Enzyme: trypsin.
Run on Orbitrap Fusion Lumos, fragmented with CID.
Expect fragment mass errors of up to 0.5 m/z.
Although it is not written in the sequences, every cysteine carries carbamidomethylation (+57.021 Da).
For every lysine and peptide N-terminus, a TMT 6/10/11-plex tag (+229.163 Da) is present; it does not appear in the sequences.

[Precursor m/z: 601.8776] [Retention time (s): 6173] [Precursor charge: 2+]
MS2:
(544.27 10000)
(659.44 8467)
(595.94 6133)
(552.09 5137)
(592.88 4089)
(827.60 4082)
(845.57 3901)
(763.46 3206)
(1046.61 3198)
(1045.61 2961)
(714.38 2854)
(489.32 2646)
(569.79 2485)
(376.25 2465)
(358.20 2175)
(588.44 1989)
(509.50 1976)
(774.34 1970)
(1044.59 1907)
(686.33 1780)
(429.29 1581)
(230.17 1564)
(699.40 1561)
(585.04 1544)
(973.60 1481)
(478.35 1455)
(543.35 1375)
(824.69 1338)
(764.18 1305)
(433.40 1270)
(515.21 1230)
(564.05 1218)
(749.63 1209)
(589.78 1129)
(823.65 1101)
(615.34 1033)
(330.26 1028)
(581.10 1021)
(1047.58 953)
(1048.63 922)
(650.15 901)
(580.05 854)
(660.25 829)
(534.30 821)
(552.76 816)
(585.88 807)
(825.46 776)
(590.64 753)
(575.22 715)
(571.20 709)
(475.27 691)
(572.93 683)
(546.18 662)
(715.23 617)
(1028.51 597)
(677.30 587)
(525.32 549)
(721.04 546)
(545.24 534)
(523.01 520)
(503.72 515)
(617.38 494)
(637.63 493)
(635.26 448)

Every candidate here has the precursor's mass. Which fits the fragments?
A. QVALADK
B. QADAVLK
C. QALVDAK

Candidate B, QADAVLK. The b and y ion matches total 4 for A, 13 for B and 6 for C.

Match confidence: 99%
Fragment matches:
330.26	a1
358.20	b1
376.25	y1
429.29	b2
489.32	y2
544.27	b3
545.24	b3 isotope
588.44	y3
592.88	prec-H2O^2
615.34	b4
659.44	y4
660.25	y4 isotope
714.38	b5
715.23	b5 isotope
774.34	y5
827.60	b6
845.57	y6